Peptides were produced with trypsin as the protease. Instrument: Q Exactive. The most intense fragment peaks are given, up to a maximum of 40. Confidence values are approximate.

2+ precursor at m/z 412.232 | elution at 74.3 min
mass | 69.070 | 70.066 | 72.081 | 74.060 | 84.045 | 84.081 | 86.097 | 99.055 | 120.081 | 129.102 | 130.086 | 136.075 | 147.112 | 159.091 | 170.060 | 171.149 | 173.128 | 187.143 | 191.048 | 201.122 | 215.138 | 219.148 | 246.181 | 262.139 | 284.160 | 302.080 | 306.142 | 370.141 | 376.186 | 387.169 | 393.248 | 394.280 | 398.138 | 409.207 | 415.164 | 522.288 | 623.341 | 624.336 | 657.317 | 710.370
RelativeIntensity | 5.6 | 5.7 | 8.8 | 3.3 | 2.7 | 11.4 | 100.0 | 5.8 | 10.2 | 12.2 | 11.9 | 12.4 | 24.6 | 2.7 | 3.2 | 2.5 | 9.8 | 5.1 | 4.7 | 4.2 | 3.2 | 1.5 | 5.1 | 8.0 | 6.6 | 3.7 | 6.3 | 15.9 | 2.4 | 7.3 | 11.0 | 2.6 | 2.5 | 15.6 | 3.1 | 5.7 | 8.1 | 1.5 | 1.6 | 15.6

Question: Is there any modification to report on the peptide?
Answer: No, none to report.

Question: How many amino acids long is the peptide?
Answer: It has 7 residues.

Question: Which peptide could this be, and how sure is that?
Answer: ISTIFDK (confident)

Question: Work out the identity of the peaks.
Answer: 86.10: immonium L/I, 147.11: y(1), 409.21: y(3), 710.37: y(6), 129.10: y(1)-H2O, 130.09: y(1)-NH3, 84.08: immonium K-NH3, 120.08: immonium F, 173.13: a(2), 623.34: y(5), 262.14: y(2), 284.16: b(3)-H2O, 522.29: y(4), 187.14: internal TI-CO, 201.12: b(2), 74.06: immonium T, 215.14: internal TI, 376.19: internal IFD

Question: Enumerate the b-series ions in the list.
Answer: b2.

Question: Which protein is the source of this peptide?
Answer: DNA topoisomerase 2 (TOP2, P06786), residues 1296 to 1302.